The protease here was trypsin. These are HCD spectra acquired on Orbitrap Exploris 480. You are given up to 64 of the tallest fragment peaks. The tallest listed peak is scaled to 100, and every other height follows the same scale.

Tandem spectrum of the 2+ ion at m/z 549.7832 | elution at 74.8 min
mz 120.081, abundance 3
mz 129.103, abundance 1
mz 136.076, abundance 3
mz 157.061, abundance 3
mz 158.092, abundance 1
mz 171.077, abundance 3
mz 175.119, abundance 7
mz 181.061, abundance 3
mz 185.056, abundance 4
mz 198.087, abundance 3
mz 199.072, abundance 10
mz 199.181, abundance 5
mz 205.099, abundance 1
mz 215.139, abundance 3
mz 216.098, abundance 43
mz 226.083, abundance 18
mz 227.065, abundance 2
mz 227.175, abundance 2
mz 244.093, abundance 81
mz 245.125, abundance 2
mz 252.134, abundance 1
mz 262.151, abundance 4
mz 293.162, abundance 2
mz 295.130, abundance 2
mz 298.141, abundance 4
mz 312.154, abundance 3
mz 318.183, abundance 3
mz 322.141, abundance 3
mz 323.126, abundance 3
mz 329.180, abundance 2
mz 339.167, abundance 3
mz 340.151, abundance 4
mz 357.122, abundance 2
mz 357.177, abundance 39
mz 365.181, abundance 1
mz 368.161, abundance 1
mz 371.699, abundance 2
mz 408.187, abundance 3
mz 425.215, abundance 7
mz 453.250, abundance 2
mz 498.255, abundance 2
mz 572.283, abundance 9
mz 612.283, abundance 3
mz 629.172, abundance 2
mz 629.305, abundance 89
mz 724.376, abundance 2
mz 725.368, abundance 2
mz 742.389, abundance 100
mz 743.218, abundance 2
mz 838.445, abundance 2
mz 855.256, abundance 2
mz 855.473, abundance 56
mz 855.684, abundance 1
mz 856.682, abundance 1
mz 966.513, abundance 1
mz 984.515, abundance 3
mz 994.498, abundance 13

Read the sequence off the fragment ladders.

The precursor's neutral mass is 1097.552 Da, given m/z 549.7832 and charge 2+.

In the y series, reading runs from the C-terminus and begins at water plus a proton (19.018):
y1 175.119: +156.101 = R
y2 262.151: +87.032 = S
y3 425.215: +163.064 = Y
y4 572.283: +147.068 = F
y5 629.305: +57.022 = G
y6 742.389: +113.084 = L/I
y7 855.473: +113.084 = L/I
y8 984.515: +129.042 = E
The last y ion falls 114.04 short of MH+, which corresponds to N

With a proton (1.007) as the starting point, the b ladder from the N-terminus reads:
b2 244.093: +243.086 = maybe D + Q, or E + N, or G + W; order not shown
b3 357.177: +113.084 = L/I

For the matched peptide, NEIIGFYSR, the calculated mass is 1097.551 Da. The steps do not tell L from I, so the letters chosen there are not shown by the ladders.

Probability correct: 0.99
Peak assignments: 175.12 (y1), 262.15 (y2), 425.22 (y3), 572.28 (y4), 629.31 (y5), 742.39 (y6), 371.70 (y6^2), 855.47 (y7), 984.52 (y8), 244.09 (b2), 357.18 (b3), 158.09 (y1-NH3), 245.13 (y2-NH3), 408.19 (y3-NH3), 612.28 (y5-NH3), 724.38 (y6-H2O), 725.37 (y6-NH3), 838.45 (y7-NH3), 966.51 (y8-H2O), 226.08 (b2-H2O), 227.07 (b2-NH3), 339.17 (b3-H2O), 340.15 (b3-NH3), 216.10 (a2), 329.18 (a3), 199.18 (internal-II-CO), 205.10 (internal-GF), 227.18 (internal-II), 318.18 (internal-IGF), 368.16 (internal-GFY), 120.08 (Imm-F), 136.08 (Imm-Y)